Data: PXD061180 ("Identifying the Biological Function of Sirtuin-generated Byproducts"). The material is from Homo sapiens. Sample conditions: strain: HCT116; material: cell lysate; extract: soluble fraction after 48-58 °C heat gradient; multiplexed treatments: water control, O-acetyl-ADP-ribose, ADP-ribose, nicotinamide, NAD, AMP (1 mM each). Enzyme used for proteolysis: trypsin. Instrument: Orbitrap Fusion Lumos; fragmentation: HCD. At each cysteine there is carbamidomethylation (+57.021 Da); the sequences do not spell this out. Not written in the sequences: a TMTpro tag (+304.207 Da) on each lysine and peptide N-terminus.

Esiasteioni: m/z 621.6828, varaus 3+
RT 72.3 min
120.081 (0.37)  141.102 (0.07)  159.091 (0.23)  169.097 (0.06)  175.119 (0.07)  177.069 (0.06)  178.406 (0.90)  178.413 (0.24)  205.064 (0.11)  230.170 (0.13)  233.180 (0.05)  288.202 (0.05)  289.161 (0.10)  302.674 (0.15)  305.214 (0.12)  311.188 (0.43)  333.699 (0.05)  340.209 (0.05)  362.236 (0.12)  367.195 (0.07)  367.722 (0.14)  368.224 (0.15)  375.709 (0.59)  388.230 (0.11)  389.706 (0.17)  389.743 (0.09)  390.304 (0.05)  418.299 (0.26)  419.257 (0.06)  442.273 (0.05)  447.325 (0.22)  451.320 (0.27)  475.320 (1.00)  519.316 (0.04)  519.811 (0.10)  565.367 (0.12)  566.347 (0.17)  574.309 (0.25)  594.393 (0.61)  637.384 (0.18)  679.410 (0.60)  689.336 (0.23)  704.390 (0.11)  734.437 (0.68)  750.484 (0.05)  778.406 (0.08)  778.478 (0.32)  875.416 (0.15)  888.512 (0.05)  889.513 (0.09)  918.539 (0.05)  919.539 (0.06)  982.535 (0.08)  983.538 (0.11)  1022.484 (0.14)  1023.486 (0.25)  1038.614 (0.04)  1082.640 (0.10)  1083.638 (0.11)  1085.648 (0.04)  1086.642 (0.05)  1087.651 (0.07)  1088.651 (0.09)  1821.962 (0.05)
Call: IFNVM(ox)GFPADK
How sure: 99%
Lower-ranked matches: none found
PTMs: oxidation on M5; Monoisotopic mass: 1862.0257 Da; Precursor mass error: +0.4 ppm; Intensity explained: 30%; Backbone bonds with an ion: 9 of 10; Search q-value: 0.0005; Protein's organism: Homo sapiens; Precursor neutral mass: 1862.027 Da
Marked peaks: 120.081 [Imm-F]; 305.214 [intact tag]; 367.722 [y4++]; 390.304 [a1]; 418.299 [b1]; 451.320 [y1]; 565.367 [b2]; 566.347 [y2]; 637.384 [y3]; 679.410 [b3]; 734.437 [y4]; 750.484 [a4]; 778.478 [b4]; 918.539 [b6-CH4SO]; 919.539 [b6-CH4SO 13C]; 982.535 [b6]